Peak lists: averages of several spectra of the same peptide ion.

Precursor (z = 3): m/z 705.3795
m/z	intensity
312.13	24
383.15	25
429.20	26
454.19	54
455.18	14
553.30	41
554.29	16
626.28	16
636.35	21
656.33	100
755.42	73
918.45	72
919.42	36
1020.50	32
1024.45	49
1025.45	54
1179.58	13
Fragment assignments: 312.13 is b3+, 383.15 is b4+, 454.19 is b5+, 455.18 is b5+ M+1, 553.30 is b6+, 554.29 is b6+ M+1, 626.28 is a7+, 636.35 is b7-H2O+, 656.33 is y6+, 755.42 is y7+, 918.45 is y8+, 919.42 is y8+ M+1, 1024.45 is b12+, 1179.58 is b14-NH3+
Candidate sequences:
* PLTAAVTAAGGNATYVLDGVPR, 0.90
Backbone bonds with an ion: 8 of 21; Order not fixed by the main ion series: P1-T3, T7-N12, A13-T14, L17-R22

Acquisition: This one is from Zea mays. These are HCD spectra. Expect fragment mass errors of up to 0.5 m/z.